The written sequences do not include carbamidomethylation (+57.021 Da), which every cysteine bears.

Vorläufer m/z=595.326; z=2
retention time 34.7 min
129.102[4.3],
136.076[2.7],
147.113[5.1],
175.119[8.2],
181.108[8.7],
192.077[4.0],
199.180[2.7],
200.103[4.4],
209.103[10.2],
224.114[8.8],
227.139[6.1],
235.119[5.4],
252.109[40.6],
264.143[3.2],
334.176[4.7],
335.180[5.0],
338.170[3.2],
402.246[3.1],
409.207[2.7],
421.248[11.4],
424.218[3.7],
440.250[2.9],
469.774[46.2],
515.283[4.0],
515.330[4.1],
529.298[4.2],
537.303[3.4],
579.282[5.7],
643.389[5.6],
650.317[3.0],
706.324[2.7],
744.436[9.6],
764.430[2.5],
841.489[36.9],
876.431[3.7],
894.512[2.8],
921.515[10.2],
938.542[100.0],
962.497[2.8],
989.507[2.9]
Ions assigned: 175.119 [y1] | 402.246 [y3] | 515.330 [y4] | 643.389 [y5] | 744.436 [y6] | 841.489 [y7] | 421.248 [y7(2+)] | 938.542 [y8] | 469.774 [y8(2+)] | 252.109 [b2] | 921.515 [y8-17] | 529.298 [y9-18(2+)] | 224.114 [a2] | 235.119 [HP internal] | 424.218 [PPTQ internal] | 440.250 [PTQI internal] | 537.303 [PPTQI internal]
ID: (carb)-AHPPTQILNR 99%
Modified residues: carbamylation on the N-terminus | Chemical formula: C51H84N18O15 | Explained intensity: 76% | Cleavages seen: 7 of 9 | Observed mass: 1188.637 Da | Order not fixed by the main ion series: A1-H2, L8-N9

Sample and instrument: Sample: Homo sapiens. Sample details: clinical group: histologically normal; time: adult; material: CD4+ T cells; extract: basic reversed-phase peptide fractionation; method: basic reversed-phase fractionation, LTQ Orbitrap Elite; fraction: 04. Proteins were proteolysed with trypsin. The peptide ions were fragmented by HCD.